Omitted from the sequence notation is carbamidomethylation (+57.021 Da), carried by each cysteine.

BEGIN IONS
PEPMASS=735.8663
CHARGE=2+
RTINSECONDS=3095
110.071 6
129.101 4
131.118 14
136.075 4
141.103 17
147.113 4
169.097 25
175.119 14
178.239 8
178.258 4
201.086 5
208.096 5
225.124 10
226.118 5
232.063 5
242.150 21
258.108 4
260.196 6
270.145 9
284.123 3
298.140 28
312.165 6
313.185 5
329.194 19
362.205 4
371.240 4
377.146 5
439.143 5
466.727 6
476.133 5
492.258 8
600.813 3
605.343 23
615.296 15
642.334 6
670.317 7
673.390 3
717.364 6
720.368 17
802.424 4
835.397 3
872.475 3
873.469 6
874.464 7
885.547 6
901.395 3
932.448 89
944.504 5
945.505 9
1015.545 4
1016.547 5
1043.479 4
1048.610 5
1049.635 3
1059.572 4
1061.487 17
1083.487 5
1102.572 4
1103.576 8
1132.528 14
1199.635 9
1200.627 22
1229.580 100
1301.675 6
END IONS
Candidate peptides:
- IQPAEPDDLYPGR	leaning
- LQPAEPDDLYPGR	doubtful
Observed mass: 1469.718 Da
Annotated peaks under the best match: y(1) = 175.119, y(3) = 329.194, y(4) = 492.258, y(5) = 605.343, y(6) = 720.368, y(7) = 835.397, y(8) = 932.448, y(8)(2+) = 466.727, y(9) = 1061.487, y(10) = 1132.528, y(11) = 1229.580, y(11)(2+) = 615.296, b(2) = 242.150, y(3)-17 = 312.165, y(9)-18 = 1043.479, y(12)-18(2+) = 670.317, b(2)-17 = 225.124, int PA-28 = 141.103, int PA = 169.097, int AE = 201.086, int QP = 226.118, int PAE = 298.140, imm Y = 136.075

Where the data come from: The material is from Moorella thermoacetica ATCC 39073. Sample conditions: strain: ATCC 39073. The peptides come from proteins digested with trypsin. The spectra come from Orbitrap Fusion Lumos, and fragmentation was by HCD.